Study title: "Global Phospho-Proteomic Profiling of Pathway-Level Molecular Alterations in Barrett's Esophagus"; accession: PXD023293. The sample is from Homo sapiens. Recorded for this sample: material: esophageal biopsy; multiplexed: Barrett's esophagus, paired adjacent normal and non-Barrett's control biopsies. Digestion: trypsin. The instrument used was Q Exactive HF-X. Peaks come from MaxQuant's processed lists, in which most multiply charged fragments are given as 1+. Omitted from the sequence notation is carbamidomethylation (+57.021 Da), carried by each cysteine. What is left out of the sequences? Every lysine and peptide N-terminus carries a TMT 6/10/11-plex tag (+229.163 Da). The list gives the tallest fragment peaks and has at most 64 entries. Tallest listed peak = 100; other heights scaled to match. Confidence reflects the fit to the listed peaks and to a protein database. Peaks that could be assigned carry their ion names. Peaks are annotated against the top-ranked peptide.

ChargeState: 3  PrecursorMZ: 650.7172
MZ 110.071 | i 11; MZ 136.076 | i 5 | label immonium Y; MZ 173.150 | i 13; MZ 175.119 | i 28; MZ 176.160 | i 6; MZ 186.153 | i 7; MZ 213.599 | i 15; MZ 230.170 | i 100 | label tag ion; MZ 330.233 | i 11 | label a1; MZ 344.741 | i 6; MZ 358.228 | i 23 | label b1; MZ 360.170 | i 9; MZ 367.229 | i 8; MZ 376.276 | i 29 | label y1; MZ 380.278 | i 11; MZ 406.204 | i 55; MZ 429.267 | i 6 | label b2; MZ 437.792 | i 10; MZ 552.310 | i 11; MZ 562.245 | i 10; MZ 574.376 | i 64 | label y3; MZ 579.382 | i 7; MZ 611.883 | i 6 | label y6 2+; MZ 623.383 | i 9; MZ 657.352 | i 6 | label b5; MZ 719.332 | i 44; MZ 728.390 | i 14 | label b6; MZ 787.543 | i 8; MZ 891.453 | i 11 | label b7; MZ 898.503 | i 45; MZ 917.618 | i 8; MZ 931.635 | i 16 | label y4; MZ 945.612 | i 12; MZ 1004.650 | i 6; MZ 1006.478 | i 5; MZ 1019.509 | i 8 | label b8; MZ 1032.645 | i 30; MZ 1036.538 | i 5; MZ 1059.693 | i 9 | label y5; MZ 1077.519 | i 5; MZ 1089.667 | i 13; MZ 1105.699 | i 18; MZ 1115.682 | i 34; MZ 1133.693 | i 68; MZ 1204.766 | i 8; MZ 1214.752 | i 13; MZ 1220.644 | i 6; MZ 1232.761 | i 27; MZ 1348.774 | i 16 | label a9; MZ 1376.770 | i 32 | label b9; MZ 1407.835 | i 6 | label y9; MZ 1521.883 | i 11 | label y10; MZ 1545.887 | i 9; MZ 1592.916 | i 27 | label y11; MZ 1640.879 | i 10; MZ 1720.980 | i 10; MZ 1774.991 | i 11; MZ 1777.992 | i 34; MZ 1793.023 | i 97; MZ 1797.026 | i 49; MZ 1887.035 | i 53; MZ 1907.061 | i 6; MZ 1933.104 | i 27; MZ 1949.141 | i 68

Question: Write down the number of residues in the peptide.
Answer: Residues: 12.

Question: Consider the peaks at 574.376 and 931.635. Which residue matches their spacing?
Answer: The difference is 357.259, which corresponds to lysine (K) with a TMT 6/10/11-plex tag, residue mass 357.258.

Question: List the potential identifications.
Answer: {"QANGGAYQKPTK": "confident"}

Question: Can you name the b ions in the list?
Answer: b1, b2, b5, b6, b7, b8 and b9.